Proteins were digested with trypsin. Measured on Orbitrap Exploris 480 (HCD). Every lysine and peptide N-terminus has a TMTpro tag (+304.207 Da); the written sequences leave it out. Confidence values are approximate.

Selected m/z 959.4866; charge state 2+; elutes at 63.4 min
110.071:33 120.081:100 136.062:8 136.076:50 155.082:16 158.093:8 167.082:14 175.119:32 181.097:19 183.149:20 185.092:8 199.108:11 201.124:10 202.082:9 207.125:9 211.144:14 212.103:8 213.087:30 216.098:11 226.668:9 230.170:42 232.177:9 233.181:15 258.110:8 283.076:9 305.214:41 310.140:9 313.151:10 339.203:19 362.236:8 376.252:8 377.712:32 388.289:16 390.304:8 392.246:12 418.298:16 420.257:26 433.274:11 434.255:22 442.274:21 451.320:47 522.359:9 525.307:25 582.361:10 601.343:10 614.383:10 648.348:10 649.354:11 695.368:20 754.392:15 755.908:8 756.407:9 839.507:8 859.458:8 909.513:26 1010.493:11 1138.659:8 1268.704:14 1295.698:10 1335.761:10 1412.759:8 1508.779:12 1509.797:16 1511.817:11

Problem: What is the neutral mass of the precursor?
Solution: Taking the proton mass 1.00728 off the m/z and then multiplying by 2 gives 1916.959 Da.

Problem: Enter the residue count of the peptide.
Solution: 10 residues in total.

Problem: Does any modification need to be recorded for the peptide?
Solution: Modifications to report: none.

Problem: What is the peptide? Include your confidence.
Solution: GAFDWEMYYK 99%

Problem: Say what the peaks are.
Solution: y1 +K at 451.32, y2 +Y at 614.38, b1 +G at 362.24, b2 +A at 433.27, b4 +FD at 695.37, b6 +WE at 1010.49, imm F at 120.08, imm Y at 136.08, cleaved tag at 305.21

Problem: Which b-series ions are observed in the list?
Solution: b1, b2, b4 and b6.